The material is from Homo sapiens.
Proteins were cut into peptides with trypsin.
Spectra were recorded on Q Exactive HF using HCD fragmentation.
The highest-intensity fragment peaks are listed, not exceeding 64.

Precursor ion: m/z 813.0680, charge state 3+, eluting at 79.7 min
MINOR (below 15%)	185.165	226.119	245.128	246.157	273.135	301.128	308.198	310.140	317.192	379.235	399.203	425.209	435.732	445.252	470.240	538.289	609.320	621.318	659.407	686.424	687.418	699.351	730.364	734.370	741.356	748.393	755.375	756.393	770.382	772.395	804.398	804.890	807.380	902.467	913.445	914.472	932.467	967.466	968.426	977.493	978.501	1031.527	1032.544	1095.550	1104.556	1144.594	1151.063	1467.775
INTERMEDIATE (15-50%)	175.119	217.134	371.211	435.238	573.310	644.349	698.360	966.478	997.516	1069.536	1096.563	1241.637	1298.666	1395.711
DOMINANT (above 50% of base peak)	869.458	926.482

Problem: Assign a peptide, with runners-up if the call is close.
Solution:
1. (ac)-STPPLAASGM(ox)APGPFAGPQAQQAAR: 99%

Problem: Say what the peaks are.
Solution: 175.12 y1 | 246.16 y2 | 317.19 y3 | 445.25 y4 | 573.31 y5 | 644.35 y6 | 772.40 y7 | 869.46 y8 | 435.24 y8²⁺ | 926.48 y9 | 997.52 y10 | 1144.59 y11 | 1241.64 y12 | 621.32 y12²⁺ | 1298.67 y13 | 1395.71 y14 | 698.36 y14²⁺ | 425.21 b4 | 538.29 b5 | 609.32 b6 | 755.38 y7-NH3 | 1095.55 y23-NH3²⁺ | 310.14 b3-H2O | 217.13 internal PF-CO | 226.12 internal PQ | 245.13 internal PF | 308.20 internal PPL | 379.24 internal PPLA | 399.20 internal PGPF | 470.24 internal PGPFA

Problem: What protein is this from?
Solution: Mediator of RNA polymerase II transcription subunit 30 (MED30, Q96HR3), residues 2 to 26.